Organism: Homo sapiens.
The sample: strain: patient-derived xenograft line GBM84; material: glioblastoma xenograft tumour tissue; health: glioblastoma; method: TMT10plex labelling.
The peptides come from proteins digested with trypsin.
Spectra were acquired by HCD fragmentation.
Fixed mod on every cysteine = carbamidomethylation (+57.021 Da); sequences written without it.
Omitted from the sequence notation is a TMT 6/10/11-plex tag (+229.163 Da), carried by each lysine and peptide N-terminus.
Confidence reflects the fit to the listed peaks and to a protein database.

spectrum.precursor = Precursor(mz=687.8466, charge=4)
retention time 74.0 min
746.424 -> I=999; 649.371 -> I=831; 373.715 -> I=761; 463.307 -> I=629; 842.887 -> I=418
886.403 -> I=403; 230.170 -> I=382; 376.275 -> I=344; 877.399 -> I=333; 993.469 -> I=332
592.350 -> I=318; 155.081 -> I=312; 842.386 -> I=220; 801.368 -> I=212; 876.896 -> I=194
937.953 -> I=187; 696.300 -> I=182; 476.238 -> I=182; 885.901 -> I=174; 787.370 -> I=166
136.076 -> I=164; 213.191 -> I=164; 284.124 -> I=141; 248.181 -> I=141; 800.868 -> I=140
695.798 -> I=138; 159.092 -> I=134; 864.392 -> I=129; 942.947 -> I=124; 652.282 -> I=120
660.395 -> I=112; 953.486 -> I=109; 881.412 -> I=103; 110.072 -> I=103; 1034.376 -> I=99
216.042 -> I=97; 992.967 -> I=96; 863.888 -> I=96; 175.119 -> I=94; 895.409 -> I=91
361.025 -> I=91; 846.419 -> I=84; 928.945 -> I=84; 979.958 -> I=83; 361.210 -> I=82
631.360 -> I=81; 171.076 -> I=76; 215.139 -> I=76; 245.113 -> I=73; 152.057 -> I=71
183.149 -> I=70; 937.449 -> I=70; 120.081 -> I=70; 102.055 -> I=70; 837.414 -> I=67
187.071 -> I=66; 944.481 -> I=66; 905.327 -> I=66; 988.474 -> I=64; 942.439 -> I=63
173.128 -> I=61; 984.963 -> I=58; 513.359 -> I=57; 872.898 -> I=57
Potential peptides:
* MDY[Phospho]GEELRSPITSLTPGESK 99%
PTMs: phosphorylation on Y3 | Theoretical neutral mass: 2747.3495 Da | Bonds covered: 13 of 19 | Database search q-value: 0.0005 | Order taken from the database: Y3-E5, L7-R8, T12-T15
Fragment ions:
376.275,y1
463.307,y2
592.350,y3
649.371,y4
746.424,y5
373.715,y5++
631.360,y10++
361.210,b1
476.238,b2
905.327,b5
1034.376,b6
652.282,b8++
695.798,b9++
800.868,b11++
842.386,b12-H2O++
885.901,b13-H2O++
942.439,b14-H2O++
992.967,b15-H2O++
155.081,int. PG
187.071,int. GE
215.139,int. IT
284.124,int. PGE
102.055,Imm-E
136.076,Imm-Y
216.042,Imm-Y(ph)
230.170,tag ion
696.300,b9++ M+1
801.368,b11++ M+1
842.887,b12-H2O++ M+1
942.947,b14-H2O++ M+1